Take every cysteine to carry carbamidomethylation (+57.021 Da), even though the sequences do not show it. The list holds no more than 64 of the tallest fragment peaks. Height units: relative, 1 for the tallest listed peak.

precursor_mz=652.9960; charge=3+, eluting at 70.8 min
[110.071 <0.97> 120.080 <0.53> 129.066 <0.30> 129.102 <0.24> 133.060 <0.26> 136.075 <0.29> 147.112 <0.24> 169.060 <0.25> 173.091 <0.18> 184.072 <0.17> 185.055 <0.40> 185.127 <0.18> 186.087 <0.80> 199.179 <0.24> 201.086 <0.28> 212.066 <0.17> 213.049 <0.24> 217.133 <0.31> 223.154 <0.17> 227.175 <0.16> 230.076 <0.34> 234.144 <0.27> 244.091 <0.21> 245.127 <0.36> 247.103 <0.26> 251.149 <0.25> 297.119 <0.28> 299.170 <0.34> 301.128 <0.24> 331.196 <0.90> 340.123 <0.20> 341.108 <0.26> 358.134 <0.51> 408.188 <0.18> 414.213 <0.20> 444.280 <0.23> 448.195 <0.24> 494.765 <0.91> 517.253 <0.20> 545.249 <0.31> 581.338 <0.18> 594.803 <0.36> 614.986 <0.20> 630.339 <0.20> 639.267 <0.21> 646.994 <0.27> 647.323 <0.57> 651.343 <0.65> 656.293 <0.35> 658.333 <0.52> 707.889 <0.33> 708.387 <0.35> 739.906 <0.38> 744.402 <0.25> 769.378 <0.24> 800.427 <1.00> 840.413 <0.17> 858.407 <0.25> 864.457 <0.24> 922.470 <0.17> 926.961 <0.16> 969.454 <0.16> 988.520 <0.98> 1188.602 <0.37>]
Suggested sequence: N[+0.9840]NQGQLIAEPFYHLPSK [85%]; alternatively NN[+0.9840]QGQLIAEPFYHLPSK [15%]
Elemental formula: C89H133N23O27; Theoretical neutral mass: 1955.9741 Da; Mass error: -4.1 ppm; From protein: Protein polybromo-1 (PBRM1, Q86U86); Order not shown by the fragments: N1-N2, G4-Q5, P10-F11
Fragment assignments (best match):
[110.071 <0.97>[imm. H] 120.080 <0.53>[imm. F] 129.066 <0.30>[none] 129.102 <0.24>[y1-H2O] 133.060 <0.26>[none] 136.075 <0.29>[imm. Y] 147.112 <0.24>[y1] 169.060 <0.25>[none] 173.091 <0.18>[internal AE-CO] 184.072 <0.17>[none] 185.055 <0.40>[none] 185.127 <0.18>[internal IA] 186.087 <0.80>[internal QG] 199.179 <0.24>[internal LI-CO] 201.086 <0.28>[internal AE] 212.066 <0.17>[b2-H2O] 213.049 <0.24>[b2-NH3] 217.133 <0.31>[internal PF-CO] 223.154 <0.17>[internal HL-CO] 227.175 <0.16>[internal LI] 230.076 <0.34>[b2] 234.144 <0.27>[y2] 244.091 <0.21>[none] 245.127 <0.36>[internal PF] 247.103 <0.26>[none] 251.149 <0.25>[internal HL] 297.119 <0.28>[none] 299.170 <0.34>[internal GQL] 301.128 <0.24>[internal YH] 331.196 <0.90>[y3] 340.123 <0.20>[b3-H2O] 341.108 <0.26>[b3-NH3] 358.134 <0.51>[b3] 408.188 <0.18>[internal PFY] 414.213 <0.20>[internal YHL] 444.280 <0.23>[y4] 448.195 <0.24>[internal FYH] 494.765 <0.91>[y8 2+] 517.253 <0.20>[none] 545.249 <0.31>[internal PFYH] 581.338 <0.18>[y5] 594.803 <0.36>[y10 2+] 614.986 <0.20>[none] 630.339 <0.20>[none] 639.267 <0.21>[b6-NH3] 646.994 <0.27>[precursor-H2O 3+] 647.323 <0.57>[precursor-NH3 3+] 651.343 <0.65>[y11 2+] 656.293 <0.35>[b6] 658.333 <0.52>[internal PFYHL] 707.889 <0.33>[y12 2+] 708.387 <0.35>[y12 2+ M+1] 739.906 <0.38>[none] 744.402 <0.25>[y6] 769.378 <0.24>[b7] 800.427 <1.00>[y14 2+] 840.413 <0.17>[b8] 858.407 <0.25>[none] 864.457 <0.24>[y15 2+] 922.470 <0.17>[none] 926.961 <0.16>[none] 969.454 <0.16>[b9] 988.520 <0.98>[y8] 1188.602 <0.37>[y10]]

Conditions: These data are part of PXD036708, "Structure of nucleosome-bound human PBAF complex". The biological material was derived from Homo sapiens. Sample conditions: strain: Expi293F; material: purified recombinant PBAF complex bound to acetylated nucleosome; treatment: DSS cross-linking with ADP-BeF3. The peptides result from digestion with trypsin. Spectra were acquired by HCD fragmentation; the instrument was Q Exactive.